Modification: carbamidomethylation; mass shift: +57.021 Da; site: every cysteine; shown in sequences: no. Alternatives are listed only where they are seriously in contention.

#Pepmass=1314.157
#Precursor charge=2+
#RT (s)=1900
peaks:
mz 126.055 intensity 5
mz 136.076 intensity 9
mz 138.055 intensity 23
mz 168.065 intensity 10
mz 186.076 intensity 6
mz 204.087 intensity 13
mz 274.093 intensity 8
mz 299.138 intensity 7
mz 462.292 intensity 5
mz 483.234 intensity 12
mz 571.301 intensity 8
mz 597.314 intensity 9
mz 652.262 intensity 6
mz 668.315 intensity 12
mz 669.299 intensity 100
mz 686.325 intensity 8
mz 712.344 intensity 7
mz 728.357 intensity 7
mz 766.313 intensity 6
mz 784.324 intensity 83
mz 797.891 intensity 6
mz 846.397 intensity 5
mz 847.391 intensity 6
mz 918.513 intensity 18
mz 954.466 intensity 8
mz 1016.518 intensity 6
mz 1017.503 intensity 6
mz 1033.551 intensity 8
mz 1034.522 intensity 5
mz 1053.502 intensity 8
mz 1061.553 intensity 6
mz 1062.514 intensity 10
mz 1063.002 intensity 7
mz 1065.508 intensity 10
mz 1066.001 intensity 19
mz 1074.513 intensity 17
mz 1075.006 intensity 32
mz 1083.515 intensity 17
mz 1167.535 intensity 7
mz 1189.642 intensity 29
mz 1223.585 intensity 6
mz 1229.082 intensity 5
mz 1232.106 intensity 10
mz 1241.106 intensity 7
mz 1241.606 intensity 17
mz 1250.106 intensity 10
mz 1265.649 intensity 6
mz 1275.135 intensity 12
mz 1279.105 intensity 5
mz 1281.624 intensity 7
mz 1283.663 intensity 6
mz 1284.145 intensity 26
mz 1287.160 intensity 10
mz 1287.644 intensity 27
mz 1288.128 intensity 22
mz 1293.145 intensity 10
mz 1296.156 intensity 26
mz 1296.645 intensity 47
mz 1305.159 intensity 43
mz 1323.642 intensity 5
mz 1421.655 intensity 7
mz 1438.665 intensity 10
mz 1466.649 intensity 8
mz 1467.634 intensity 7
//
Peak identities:
462.292	y4
918.513	y8
1189.642	y10
483.234	b3
669.299	b5
784.324	b6
1167.535	b10
1323.642	b11
1438.665	b12
797.891	b13 2+
1083.515	b18 2+
1241.106	b21 2+
1016.518	y9-NH3
1287.644	y11-NH3
766.313	b6-H2O
1421.655	b12-NH3
846.397	b14-H2O 2+
1074.513	b18-H2O 2+
1075.006	b18-NH3 2+
1232.106	b21-H2O 2+
299.138	a2
1305.159	parent-H2O 2+
136.076	imm Y
1241.606	b21 2+ iso1
Best hit: YYRADDANVVRDRDLEVDTTLK
Est. probability: 0.90
Modifications: none | Organism: Homo sapiens

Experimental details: Sample organism: Homo sapiens. Sample details: strain: normal human dermal fibroblasts (primary); material: cell culture supernatant (secreted proteins); treatment: untreated control; method: label-free DDA, Q Exactive. Digestion enzyme: trypsin. MS2 fragmentation method: HCD.